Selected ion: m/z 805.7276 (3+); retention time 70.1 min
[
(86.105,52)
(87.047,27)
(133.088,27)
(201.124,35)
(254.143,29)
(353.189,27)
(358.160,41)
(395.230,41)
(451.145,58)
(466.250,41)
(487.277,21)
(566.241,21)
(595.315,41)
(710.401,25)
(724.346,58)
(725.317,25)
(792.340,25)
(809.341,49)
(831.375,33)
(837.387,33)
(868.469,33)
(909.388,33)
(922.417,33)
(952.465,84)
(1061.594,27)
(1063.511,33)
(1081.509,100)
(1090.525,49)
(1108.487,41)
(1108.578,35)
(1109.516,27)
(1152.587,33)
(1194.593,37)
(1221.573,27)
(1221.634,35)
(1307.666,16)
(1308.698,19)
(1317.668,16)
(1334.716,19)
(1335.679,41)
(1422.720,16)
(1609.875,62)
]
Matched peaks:
395.230 y3
595.315 y5
724.346 y6
952.465 y8
1081.509 y9
1194.593 y10
1307.666 y11
1422.720 y12
201.124 b2
1221.634 b11
1334.716 b12
1063.511 y9-H2O
1090.525 b10-H2O
1317.668 b12-NH3
358.160 int(LED)
Proposed sequence: LSVGIEHEQDLLEDLEQ[Deamidated]AFTK
Match confidence: very likely
Runners-up: none
Formula: C106H167N25O39; Monoisotopic mass: 2414.1853 Da; Explained intensity: 41%; Bond coverage: 9 of 20; Measured neutral mass: 2414.161 Da

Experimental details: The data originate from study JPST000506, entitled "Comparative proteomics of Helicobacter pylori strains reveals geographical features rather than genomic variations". Recorded for this sample: organism: Helicobacter pylori. The proteins were cleaved with trypsin.